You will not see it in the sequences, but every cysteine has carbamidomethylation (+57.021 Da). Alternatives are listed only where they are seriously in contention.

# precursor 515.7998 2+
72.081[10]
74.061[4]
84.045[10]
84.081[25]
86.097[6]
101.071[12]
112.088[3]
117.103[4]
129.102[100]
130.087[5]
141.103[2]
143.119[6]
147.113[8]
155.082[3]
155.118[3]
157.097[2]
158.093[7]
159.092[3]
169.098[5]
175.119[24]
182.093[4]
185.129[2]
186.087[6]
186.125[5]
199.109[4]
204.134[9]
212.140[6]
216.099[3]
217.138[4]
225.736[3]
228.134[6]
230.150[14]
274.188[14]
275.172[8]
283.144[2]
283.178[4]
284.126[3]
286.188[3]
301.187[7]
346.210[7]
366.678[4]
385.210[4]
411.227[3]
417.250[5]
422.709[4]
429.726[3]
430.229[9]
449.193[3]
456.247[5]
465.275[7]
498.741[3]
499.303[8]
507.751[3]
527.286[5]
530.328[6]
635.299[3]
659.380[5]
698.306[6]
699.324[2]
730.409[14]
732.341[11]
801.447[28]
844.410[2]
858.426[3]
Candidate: TKAAELAAAGK - secure, 99%
Calculated mass: 1029.5819 Da
Source protein: Pseudouridine synthase (OGH68_09040, A0ABY6I3R6)
Residues: 34-44
Observed mass: 1029.585 Da
Order not fixed by the main ion series: A4-E5
What each peak is:
y(1)-H2O	129.10
y(9)	801.45
Imm-K-NH3	84.08
y(8)	730.41
b(2)	230.15
Imm-E-H2O	84.05
y(2)	204.13
y(1)	147.11
y(3)	275.17
b(3)	301.19
y(4)	346.21
y(10)(2+)	465.28
b(2)-H2O	212.14
y(6)	530.33
Imm-L/I	86.10
y(1)-NH3	130.09
y(5)	417.25
y(2)-H2O	186.13
int(AAEL)	385.21
a(1)	74.06
b(3)-H2O	283.18

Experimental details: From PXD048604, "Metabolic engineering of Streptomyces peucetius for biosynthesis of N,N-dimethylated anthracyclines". The sample comes from Streptomyces peucetius subsp. caesius. Proteolysis: trypsin. Data were collected with HCD fragmentation on Q Exactive HF.